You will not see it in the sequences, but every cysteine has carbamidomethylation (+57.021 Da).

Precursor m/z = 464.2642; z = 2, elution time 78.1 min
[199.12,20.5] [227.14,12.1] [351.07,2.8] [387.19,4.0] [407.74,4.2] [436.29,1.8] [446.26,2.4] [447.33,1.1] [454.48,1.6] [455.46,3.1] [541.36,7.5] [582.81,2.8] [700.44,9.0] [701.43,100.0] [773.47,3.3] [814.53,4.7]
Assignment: LICSWLK[+8.0142] (near certain)
PTMs: a heavy SILAC label on K7
Chemical formula: C37[13C]6H70N8[15N]2O10S
Precursor mass error: -0.1 ppm
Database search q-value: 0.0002
Taxon: Staphylococcus aureus
Neutral mass: 926.514 Da
Peak annotations:
mz,ion
199.12,a2+
227.14,b2+
387.19,b3+
407.74,y6++
436.29,y3-H2O+
446.26,a4+
454.48,y3+
455.46,prec-H2O++
541.36,y4+
701.43,y5+
773.47,b6+
814.53,y6+

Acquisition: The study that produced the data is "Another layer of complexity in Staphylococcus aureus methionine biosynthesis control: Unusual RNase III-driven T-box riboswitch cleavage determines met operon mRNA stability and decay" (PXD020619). Organism: Staphylococcus aureus subsp. aureus str. Newman. Protease: trypsin. Fragmented using CID. Fragment masses are of low resolution, good to about 0.5 m/z.